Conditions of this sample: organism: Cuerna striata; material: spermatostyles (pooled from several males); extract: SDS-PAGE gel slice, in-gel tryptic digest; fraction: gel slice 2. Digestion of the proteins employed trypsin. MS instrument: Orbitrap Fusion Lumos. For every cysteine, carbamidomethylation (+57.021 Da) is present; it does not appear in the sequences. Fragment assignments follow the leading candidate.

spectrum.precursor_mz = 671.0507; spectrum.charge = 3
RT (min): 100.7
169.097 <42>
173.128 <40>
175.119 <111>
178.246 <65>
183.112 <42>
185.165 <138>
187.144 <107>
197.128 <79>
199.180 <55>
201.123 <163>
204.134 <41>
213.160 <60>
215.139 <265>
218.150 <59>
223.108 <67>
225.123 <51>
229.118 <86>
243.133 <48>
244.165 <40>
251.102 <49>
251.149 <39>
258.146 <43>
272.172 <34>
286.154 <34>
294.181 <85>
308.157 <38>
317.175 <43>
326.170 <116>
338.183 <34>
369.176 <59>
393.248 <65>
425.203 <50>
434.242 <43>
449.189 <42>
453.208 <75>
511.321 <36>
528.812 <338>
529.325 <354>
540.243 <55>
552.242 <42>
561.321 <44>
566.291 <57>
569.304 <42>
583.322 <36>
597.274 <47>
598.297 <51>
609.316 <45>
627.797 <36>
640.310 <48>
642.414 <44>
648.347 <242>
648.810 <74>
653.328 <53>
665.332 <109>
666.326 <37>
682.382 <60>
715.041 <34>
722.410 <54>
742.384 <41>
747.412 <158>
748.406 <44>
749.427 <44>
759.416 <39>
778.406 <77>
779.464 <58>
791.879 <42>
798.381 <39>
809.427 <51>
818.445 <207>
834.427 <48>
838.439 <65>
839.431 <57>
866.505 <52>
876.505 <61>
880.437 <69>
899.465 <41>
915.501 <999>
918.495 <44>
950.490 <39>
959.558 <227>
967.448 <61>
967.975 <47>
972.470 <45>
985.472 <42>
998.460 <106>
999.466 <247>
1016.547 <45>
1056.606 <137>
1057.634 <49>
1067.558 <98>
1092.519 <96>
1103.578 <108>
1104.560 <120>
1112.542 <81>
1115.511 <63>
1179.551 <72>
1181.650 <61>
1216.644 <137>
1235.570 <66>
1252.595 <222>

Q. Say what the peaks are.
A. {"175.119": "y1 +R", "561.321": "y4 +CLI", "648.347": "y5 +S", "747.412": "y6 +V", "818.445": "y7 +A", "915.501": "y8 +P", "1016.547": "y9 +T", "1103.578": "y10 +S", "213.160": "b2 +LV", "511.321": "b5 +IGQ", "682.382": "b7 +NG", "742.384": "y14-NH3 2+", "185.165": "a2"}

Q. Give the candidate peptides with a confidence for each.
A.
1) LVIGQNGILSTPAVSCLIR, 99%